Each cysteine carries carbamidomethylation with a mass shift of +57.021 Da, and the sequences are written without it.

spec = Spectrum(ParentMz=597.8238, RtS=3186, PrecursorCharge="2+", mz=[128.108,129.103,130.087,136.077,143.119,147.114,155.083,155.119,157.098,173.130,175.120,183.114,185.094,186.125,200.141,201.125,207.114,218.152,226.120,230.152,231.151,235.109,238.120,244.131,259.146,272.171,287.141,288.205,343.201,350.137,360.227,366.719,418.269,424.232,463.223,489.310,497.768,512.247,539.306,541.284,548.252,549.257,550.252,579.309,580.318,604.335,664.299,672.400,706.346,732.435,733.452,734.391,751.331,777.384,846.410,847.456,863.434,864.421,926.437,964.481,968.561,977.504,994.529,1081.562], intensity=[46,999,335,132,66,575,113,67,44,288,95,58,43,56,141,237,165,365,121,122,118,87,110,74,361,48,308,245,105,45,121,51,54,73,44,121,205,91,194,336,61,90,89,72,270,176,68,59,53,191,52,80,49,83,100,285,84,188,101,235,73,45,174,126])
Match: LSFDKDASIAK
Estimated confidence: near certain
PTMs: none
Precursor mass error: +3.2 ppm
Bonds covered: 10 of 10
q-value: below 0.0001
Observed mass: 1193.633 Da
Residues whose order the peaks leave open: none
Assignments: 147.11 is y1, 218.15 is y2, 418.27 is y4, 489.31 is y5, 604.34 is y6, 732.44 is y7, 366.72 is y7++, 847.46 is y8, 424.23 is y8++, 994.53 is y9, 497.77 is y9++, 1081.56 is y10, 541.28 is y10++, 201.13 is b2, 463.22 is b4, 706.35 is b6, 777.38 is b7, 864.42 is b8, 977.50 is b9, 129.10 is y1-H2O, 130.09 is y1-NH3, 200.14 is y2-H2O, 183.11 is b2-H2O, 846.41 is b8-H2O, 173.13 is a2, 207.11 is int(SF-CO), 235.11 is int(SF), 244.13 is int(DK), 343.20 is int(ASIA), 350.14 is int(SFD)

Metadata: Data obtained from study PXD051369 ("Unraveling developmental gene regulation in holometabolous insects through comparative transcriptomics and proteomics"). Sampled organism(s): Bombyx mori. Conditions of this sample: material: whole animal; time: egg, freshly laid (white); stage: egg. The digestion used trypsin. Spectra from Orbitrap Exploris 480, fragmentation method HCD.